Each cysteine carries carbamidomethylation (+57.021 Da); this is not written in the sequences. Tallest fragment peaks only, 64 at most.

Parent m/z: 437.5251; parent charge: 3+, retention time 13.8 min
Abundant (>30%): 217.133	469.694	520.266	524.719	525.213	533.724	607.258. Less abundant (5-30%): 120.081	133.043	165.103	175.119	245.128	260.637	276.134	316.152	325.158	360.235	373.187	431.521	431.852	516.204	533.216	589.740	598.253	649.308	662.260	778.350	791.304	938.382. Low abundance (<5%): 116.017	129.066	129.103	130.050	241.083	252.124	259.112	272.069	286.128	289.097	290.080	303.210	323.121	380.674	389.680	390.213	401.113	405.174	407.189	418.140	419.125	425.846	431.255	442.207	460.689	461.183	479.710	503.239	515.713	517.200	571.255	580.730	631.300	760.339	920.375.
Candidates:
#1 PFQCEECGKR (0.99)
PTMs: only the fixed ones
Elemental formula: C53H83N17O18S2
Precursor error: -0.7 ppm
Share of listed intensity explained: 90%
Bond coverage: 9 of 9
Observed mass: 1309.553 Da
Order not fixed by the main ion series: none
Annotated peaks:
120.081 immonium F
133.043 immonium C(cam)
175.119 y1
217.133 a2
245.128 b2
252.124 y4-NH3^2
260.637 y4^2
272.069 internal CE-H2O
276.134 internal FQ
289.097 internal QC
290.080 internal CE
303.210 y2
316.152 y5-H2O^2
325.158 y5^2
360.235 y3
373.187 b3
380.674 y6-H2O^2
389.680 y6^2
401.113 internal CEE-H2O
405.174 y9^3
418.140 internal QCE
419.125 internal CEE
431.521 parent-H2O^3
431.852 parent-NH3^3
460.689 y7-H2O^2
461.183 y7-NH3^2
469.694 y7^2
503.239 y4-NH3
520.266 y4
524.719 y8-H2O^2
525.213 y8-NH3^2
533.216 b4
533.724 y8^2
598.253 y9-H2O^2
607.258 y9^2
631.300 y5-H2O
649.308 y5
662.260 b5
760.339 y6-H2O
778.350 y6
791.304 b6
920.375 y7-H2O
938.382 y7

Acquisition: Conditions of this sample: run type: standard. Precursor fragmentation: HCD. Material: synthetic peptides.